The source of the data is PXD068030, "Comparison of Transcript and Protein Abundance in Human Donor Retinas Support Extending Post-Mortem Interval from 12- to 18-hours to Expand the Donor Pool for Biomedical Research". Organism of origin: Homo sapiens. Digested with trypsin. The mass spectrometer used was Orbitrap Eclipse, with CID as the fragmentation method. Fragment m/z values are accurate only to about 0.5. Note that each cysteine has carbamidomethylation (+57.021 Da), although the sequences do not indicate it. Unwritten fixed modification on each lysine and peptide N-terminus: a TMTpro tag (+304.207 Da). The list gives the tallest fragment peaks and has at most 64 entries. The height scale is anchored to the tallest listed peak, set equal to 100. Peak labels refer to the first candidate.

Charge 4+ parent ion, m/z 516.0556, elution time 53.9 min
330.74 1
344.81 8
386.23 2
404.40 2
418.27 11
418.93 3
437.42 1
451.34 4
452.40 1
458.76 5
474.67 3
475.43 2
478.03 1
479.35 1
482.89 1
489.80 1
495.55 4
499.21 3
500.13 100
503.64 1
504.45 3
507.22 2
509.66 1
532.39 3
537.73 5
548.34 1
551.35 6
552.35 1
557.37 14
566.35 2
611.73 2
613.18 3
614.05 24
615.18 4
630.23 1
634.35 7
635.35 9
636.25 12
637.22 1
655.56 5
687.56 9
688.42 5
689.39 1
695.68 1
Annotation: b3(2+) 344.81, b4(2+) 418.27, y1 451.34, y1 iso1 452.40, y3(2+) 500.13, b6(2+) 532.39, b2 551.35, b2 iso1 552.35, y4(2+) 557.37, y2 566.35, y5(2+) 614.05, y6(2+) 687.56
Proposed peptides:
1. VFHM(+15.99)LDKDK (confident)
Modifications: oxidation on M4; Elemental formula: C75[13C]21H156N16[15N]6O24S; Precursor mass error: +1.1 ppm; Matched intensity: 66%; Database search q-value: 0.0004; Species: Homo sapiens; Observed mass: 2060.193 Da